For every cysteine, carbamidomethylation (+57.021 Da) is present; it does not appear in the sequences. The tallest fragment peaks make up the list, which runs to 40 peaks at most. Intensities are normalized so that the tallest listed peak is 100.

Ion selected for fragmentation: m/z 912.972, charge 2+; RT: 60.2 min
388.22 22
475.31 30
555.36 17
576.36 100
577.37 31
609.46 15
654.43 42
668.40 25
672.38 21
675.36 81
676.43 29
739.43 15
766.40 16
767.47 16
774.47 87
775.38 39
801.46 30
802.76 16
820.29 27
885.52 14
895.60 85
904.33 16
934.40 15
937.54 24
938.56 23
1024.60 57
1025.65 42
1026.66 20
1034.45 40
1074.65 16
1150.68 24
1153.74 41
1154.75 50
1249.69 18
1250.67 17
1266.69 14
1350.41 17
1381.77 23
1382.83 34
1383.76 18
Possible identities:
  VSTGVDLESYVVTSGGVR [almost certain]
Calculated mass: 1823.9265 Da
Matched intensity: 64%
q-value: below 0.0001
Species: Cutibacterium granulosum
Neutral mass: 1823.929 Da
Order not fixed by the main ion series: V1-S2, T3-V5, G15-R18
Explained peaks:
  388.22 y4+
  475.31 y5+
  576.36 y6+
  577.37 y6+ 13C
  654.43 b7-H2O+
  672.38 b7+
  675.36 y7+
  676.43 y7+ 13C
  774.47 y8+
  775.38 y8+ 13C
  801.46 b8+
  820.29 y16++
  904.33 precursor-H2O++
  937.54 y9+
  1024.60 y10+
  1025.65 y10+ 13C
  1150.68 b11+
  1153.74 y11+
  1249.69 b12+
  1250.67 b12+ 13C
  1266.69 y12+
  1381.77 y13+

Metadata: The sample was prepared from Cutibacterium granulosum DSM 20700. The protein sample was treated with trypsin for digestion. Spectra were acquired by CID fragmentation; the instrument was Orbitrap Fusion Lumos. Fragment masses are of low resolution, good to about 0.5 m/z.